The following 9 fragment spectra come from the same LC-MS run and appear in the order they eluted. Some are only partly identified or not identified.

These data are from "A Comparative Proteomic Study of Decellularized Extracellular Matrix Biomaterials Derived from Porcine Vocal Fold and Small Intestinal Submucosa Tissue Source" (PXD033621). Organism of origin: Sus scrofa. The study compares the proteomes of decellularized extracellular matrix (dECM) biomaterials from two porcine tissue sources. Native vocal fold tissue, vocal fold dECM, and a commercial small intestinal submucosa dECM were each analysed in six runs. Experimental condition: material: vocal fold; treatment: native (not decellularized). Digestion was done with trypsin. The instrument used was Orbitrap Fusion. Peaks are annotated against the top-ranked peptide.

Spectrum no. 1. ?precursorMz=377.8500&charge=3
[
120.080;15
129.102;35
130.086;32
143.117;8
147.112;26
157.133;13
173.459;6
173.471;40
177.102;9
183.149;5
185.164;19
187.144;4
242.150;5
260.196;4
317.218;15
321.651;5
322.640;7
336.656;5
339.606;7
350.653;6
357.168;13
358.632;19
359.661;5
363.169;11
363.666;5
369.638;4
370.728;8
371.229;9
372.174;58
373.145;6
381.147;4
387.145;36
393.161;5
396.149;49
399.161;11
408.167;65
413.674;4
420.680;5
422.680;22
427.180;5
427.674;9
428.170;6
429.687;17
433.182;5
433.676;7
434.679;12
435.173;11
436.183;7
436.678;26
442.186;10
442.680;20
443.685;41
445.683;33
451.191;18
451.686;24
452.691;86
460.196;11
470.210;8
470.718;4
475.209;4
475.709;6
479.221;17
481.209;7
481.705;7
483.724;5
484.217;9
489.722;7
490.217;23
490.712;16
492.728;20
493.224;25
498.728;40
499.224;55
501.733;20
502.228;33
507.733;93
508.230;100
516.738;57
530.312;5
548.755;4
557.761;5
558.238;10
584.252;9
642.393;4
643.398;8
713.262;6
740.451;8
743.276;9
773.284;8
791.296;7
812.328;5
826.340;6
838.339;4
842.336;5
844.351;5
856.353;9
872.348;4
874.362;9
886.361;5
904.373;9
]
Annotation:
mz,ion
147.112,y1 +K
260.196,y2 +L
317.218,y3 +G
460.196,y8(2+)
516.738,y9(2+) +L
872.348,b8
129.102,y1-H2O
130.086,y1-NH3
451.191,y8-H2O(2+)
451.686,y8-NH3(2+)
507.733,y9-H2O(2+)
508.230,y9-NH3(2+)
185.164,a2
844.351,a8
372.174,prec-NH3(3+)
363.169,internal QSF
120.080,Imm-F
Proposed sequence: VLQSFSDGLK + a calcium ion in place of two protons (+37.947 Da) (site open), fairly high

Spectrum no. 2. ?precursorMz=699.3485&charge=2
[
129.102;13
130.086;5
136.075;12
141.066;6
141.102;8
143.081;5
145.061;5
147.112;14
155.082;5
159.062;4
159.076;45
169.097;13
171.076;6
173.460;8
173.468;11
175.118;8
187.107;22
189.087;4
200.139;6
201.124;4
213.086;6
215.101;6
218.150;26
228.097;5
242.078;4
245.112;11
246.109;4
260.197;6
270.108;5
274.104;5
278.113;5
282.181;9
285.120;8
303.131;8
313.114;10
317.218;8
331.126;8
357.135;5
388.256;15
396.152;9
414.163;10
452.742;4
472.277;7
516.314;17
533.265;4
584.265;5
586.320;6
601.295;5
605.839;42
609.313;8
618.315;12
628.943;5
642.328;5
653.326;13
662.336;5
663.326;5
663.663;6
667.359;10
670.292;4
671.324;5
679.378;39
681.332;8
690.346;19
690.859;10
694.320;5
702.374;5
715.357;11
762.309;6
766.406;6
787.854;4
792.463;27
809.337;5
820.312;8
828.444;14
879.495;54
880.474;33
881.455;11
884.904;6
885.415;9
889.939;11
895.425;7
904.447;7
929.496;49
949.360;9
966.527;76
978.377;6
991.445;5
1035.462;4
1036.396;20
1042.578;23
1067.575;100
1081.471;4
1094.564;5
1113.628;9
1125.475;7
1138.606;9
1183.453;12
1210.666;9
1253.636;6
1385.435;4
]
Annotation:
mz,ion
147.112,y1 +K
218.150,y2 +A
317.218,y3 +V
388.256,y4 +A
516.314,y5 +Q
679.378,y6 +Y
792.463,y7 +L
879.495,y8 +S
966.527,y9 +S
1067.575,y10 +T
1138.606,y11 +A
1253.636,y12 +N(+0.98)
145.061,b2 +GS
331.126,b4 +N(+0.98)A
1081.471,b11
129.102,y1-H2O
130.086,y1-NH3
200.139,y2-H2O
201.124,y2-NH3
618.315,y12-H2O(2+)
242.078,b3-H2O
313.114,b4-H2O
414.163,b5-H2O
303.131,a4
690.346,prec-H2O(2+)
171.076,internal TS-H2O
189.087,internal TS
274.104,internal SN(+0.98)A
136.075,Imm-Y
Proposed sequence: GSN(+0.98)ATSSLYQAVAK, high
Mods: deamidation on N3; Theoretical neutral mass: 1396.6834 Da; Precursor mass error: -0.7 ppm; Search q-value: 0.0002

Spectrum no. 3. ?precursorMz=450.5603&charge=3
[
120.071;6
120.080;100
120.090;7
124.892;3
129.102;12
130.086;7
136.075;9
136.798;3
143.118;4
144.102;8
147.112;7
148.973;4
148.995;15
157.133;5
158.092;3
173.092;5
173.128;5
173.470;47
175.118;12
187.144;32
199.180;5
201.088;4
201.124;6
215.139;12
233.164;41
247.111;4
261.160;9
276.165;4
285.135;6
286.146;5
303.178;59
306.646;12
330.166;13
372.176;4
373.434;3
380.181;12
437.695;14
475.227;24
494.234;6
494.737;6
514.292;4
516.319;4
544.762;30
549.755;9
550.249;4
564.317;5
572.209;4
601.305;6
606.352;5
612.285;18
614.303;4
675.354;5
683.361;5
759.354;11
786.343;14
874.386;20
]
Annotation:
mz,ion
175.118,y1 +R
303.178,y2 +Q
475.227,y4 +GD
612.285,y5 +H
306.646,y5(2+)
759.354,y6 +F
380.181,y6(2+)
874.386,y7 +D
437.695,y7(2+)
494.234,y8(2+) +L
544.762,y9(2+) +T
601.305,y10(2+) +L
261.160,b2 +FL
158.092,y1-NH3
233.164,a2
187.144,internal LT-CO
215.139,internal LT
285.135,internal FH
330.166,internal TLD
120.080,Imm-F
494.737,y8(2+) iso1
Proposed sequence: FLTLDFHGDQR isolated at M+1, high
Mods: none; Theoretical neutral mass: 1347.6571 Da; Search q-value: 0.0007

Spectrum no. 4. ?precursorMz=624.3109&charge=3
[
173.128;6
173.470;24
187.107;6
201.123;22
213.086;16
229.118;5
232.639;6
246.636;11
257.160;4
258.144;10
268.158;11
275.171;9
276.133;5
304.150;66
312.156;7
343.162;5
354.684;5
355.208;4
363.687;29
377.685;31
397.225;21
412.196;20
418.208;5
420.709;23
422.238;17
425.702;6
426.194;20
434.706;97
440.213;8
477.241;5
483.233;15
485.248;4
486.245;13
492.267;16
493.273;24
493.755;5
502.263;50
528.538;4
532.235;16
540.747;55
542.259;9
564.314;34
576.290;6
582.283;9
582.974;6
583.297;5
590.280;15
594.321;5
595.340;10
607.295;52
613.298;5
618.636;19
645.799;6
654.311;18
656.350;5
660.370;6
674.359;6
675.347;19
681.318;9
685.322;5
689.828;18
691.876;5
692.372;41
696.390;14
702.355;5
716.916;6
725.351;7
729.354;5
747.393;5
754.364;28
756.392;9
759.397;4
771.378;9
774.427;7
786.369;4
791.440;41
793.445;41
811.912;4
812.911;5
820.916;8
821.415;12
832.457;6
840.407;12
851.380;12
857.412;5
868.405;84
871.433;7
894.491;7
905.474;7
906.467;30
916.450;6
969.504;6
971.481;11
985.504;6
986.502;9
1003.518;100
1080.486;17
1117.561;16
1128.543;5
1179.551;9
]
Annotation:
mz,ion
275.171,y2 +QK
422.238,y3 +F
493.273,y4 +A
564.314,y5 +A
692.372,y6 +Q
791.440,y7 +V
906.467,y8 +D
1003.518,y9 +P
502.263,y9(2+)
1117.561,y10 +N
355.208,b3 +(+27.99)-RLG
492.267,b4 +H
246.636,b4(2+)
607.295,b5 +D
304.150,b5(2+)
754.364,b6 +F
377.685,b6(2+)
868.405,b7 +N
434.706,b7(2+)
483.233,b8(2+) +P
1080.486,b9 +D
540.747,b9(2+)
1179.551,b10 +V
590.280,b10(2+)
654.311,b11(2+) +Q
689.828,b12(2+) +A
725.351,b13(2+) +A
257.160,y2-H2O
258.144,y2-NH3
675.347,y6-NH3
985.504,y9-H2O
986.502,y9-NH3
493.755,y9-NH3(2+)
851.380,b7-NH3
425.702,b7-H2O(2+)
426.194,b7-NH3(2+)
532.235,b9-NH3(2+)
645.799,b11-NH3(2+)
681.318,b12-NH3(2+)
840.407,a7
618.636,prec-NH3(3+)
213.086,internal PD
276.133,internal FQ
312.156,internal PDV
343.162,internal DVQ
418.208,internal QAAF
440.213,internal PDVQ
582.283,internal PDVQAA
Proposed sequence: (+27.99)-RLGHDFNPDVQAAFQK, medium

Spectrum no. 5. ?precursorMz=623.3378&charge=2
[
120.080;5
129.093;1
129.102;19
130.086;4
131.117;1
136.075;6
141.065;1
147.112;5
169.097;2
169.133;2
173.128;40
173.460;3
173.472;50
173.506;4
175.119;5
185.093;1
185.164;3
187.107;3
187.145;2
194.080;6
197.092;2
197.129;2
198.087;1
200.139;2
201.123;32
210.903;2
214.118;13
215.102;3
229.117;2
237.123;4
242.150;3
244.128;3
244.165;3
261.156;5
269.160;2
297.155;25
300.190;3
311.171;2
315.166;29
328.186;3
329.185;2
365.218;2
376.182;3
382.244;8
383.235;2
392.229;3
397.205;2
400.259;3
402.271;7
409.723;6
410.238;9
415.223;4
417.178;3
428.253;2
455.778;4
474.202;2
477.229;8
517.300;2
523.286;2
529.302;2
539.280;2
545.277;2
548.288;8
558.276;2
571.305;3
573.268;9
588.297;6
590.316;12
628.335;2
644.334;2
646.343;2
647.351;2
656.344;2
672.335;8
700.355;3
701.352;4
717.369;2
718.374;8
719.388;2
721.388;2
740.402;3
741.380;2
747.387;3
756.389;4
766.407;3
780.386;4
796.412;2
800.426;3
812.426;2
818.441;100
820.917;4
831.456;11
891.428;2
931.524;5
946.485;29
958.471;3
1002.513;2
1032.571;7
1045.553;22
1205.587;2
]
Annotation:
mz,ion
147.112,y1 +K
261.156,y2 +N
376.182,y3 +N(+0.98)
477.229,y4 +T
590.316,y5 +L
718.374,y6 +Q
831.456,y7 +L
946.485,y8 +D
1045.553,y9 +V
523.286,y9(2+)
201.123,b2 +SL
300.190,b3 +V
415.223,b4 +D
129.102,y1-H2O
130.086,y1-NH3
244.128,y2-NH3
700.355,y6-H2O
701.352,y6-NH3
571.305,y10-NH3(2+)
397.205,b4-H2O
173.128,a2
328.186,internal LVD
Proposed sequence: SLVDLQLTN(+0.98)NK, fairly high
Mods: deamidation on N9; Theoretical neutral mass: 1244.6612 Da; Precursor mass error: -0.1 ppm; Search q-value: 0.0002

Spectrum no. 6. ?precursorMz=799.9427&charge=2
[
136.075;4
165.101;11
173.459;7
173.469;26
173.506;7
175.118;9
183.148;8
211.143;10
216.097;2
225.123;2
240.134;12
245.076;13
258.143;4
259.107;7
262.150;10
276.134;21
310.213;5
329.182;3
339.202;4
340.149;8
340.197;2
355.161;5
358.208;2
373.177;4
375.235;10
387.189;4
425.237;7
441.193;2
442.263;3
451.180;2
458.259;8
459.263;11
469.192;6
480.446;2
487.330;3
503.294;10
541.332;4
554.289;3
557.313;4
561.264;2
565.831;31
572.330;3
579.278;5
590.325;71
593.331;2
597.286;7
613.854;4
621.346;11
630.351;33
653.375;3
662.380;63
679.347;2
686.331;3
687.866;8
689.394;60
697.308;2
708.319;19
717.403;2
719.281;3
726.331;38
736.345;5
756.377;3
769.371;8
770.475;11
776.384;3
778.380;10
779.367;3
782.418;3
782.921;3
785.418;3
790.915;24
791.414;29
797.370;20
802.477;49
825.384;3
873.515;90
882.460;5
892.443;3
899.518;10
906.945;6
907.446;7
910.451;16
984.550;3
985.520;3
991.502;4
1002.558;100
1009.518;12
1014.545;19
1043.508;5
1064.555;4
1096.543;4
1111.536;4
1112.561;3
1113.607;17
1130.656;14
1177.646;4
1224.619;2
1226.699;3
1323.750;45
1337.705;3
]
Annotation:
mz,ion
770.475,y6
899.518,y7 +E
1014.545,y8 +D
1113.607,y9 +V
557.313,y9(2+)
1226.699,y10 +L
613.854,y10(2+)
1323.750,y11 +P
662.380,y11(2+)
276.134,b2 +FQ
1112.561,b9
653.375,y11-H2O(2+)
717.403,y12-H2O(2+)
259.107,b2-NH3
310.213,internal PLV
339.202,internal QPL
425.237,internal PLVD
Proposed sequence: FQPLVDEPK(+58.01)NLIK, medium

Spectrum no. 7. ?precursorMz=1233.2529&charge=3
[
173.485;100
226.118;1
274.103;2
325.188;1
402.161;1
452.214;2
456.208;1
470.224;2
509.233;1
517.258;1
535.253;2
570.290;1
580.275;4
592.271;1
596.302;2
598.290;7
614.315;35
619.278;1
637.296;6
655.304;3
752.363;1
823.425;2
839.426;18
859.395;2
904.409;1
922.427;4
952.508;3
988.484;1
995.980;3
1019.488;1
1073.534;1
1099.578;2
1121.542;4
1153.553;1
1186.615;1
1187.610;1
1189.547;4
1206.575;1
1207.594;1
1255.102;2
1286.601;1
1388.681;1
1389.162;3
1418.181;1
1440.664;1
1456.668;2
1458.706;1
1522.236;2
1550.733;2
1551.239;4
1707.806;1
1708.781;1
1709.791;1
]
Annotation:
mz,ion
517.258,y4
614.315,y5 +P
839.426,y7 +PQ
952.508,y8 +L
1099.578,y9 +F
1186.615,y10 +S
995.980,y18(2+)
1121.542,y21(2+) +PPG
1206.575,y23(2+) +P(+15.99)G
1255.102,y24(2+) +P
1388.681,y27(2+) +PP(+15.99)G
1522.236,y30(2+) +PP(+15.99)G
1550.733,y31(2+) +G
274.103,b3 +TGD
402.161,b5 +AG
598.290,b7 +PV
655.304,b8 +G
752.363,b9 +P
922.427,b11 +P(+15.99)G
1019.488,b12 +P
1189.547,b14 +P(+15.99)G
1286.601,b15 +P
1456.668,b17 +P(+15.99)G
1707.806,b20 +PPG
596.302,y5-H2O
580.275,b7-H2O
637.296,b8-H2O
904.409,b11-H2O
570.290,a7
226.118,internal PQ
325.188,internal AGPV
535.253,internal PP(+15.99)GPP(+15.99)G
1187.610,y10 iso1
1551.239,y31(2+) iso1
Proposed sequence: TGDAGPVGPP(+15.99)GPP(+15.99)GPP(+15.99)GPPGPPSGGFDFSFLPQPP(+15.99)QEK, very low

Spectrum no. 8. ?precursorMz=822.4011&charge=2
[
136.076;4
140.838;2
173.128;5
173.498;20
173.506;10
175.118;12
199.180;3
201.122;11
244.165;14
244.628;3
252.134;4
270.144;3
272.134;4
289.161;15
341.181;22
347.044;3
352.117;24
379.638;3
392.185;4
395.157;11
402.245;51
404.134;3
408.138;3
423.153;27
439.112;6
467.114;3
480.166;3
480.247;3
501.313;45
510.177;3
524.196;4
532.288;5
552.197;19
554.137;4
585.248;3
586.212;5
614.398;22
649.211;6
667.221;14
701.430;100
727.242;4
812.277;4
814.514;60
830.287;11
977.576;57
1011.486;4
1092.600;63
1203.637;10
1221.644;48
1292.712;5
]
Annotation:
mz,ion
175.118,y1 +R
289.161,y2 +N
402.245,y3 +L
501.313,y4 +V
614.398,y5 +L
701.430,y6 +S
814.514,y7 +L
977.576,y8 +Y
1092.600,y9 +D
1221.644,y10 +E
201.122,b2 +LS
352.117,b3 +C(+47.98)
423.153,b4 +A
552.197,b5 +E
667.221,b6 +D
830.287,b7 +Y
272.134,y2-NH3
1203.637,y10-H2O
649.211,b6-H2O
812.277,b7-H2O
173.128,a2
395.157,a4
408.138,internal EDY
439.112,internal SC(+47.98)AE
136.076,Imm-Y
Proposed sequence: LSC(+47.98)AEDYLSLVLNR, fairly high
Mods: trioxidation on C3; Theoretical neutral mass: 1642.7872 Da; Precursor mass error: +0.2 ppm

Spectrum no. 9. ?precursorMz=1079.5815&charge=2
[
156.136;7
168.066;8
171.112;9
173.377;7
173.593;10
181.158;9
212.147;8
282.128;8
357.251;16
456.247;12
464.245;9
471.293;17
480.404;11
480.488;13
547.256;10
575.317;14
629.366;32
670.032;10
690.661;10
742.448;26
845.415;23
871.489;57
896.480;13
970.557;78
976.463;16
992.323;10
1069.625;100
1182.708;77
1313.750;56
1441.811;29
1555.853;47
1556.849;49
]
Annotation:
mz,ion
357.251,y3 +PLK
471.293,y4 +N
629.366,y6 +GT
742.448,y7 +L
871.489,y8 +E
970.557,y9 +V
1069.625,y10 +V
1182.708,y11 +I
1313.750,y12 +M
1441.811,y13 +Q
1555.853,y14 +N
171.112,b2 +AV
845.415,b8
976.463,b9 +M
1556.849,y14 iso1
Proposed sequence: AVFN(+0.98)GLNQMIVVELGTNPLK, fairly high
Mods: deamidation on N4; Theoretical neutral mass: 2157.1504 Da; Precursor mass error: -0.9 ppm